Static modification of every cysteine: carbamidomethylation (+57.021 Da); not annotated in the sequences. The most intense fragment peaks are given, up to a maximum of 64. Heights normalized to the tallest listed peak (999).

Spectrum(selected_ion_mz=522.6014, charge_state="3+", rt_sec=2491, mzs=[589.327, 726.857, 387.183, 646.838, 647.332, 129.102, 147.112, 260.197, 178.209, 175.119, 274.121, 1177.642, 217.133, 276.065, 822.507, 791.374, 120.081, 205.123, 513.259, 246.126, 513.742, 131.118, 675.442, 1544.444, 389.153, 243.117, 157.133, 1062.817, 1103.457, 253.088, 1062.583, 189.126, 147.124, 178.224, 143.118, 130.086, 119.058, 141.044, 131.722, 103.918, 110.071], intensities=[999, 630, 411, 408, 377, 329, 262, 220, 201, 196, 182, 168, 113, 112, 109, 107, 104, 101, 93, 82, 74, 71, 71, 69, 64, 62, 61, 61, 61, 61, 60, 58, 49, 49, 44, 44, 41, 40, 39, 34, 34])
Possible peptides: {"ICDPEEFLKSSLK": "99%"}
Modified residues: only the fixed ones
Theoretical neutral mass: 1564.7807 Da
Error: +1.1 ppm
Share of listed intensity explained: 61%
Bond coverage: 7 of 12
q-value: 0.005
Order taken from the database: P4-E6, L8-S11
Interpreted peaks:
* 589.327 = y10++
* 726.857 = y12++
* 646.838 = y11++
* 129.102 = y1-H2O
* 147.112 = y1
* 260.197 = y2
* 274.121 = b2
* 1177.642 = y10
* 276.065 = internal-CD
* 822.507 = y7
* 120.081 = Imm-F
* 246.126 = a2
* 675.442 = y6
* 389.153 = b3
* 1062.583 = y9-H2O
* 130.086 = y1-NH3

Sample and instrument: For these measurements the instrument was Orbitrap Fusion ETD and fragmentation was done by HCD. These are synthetic peptides, not a digest.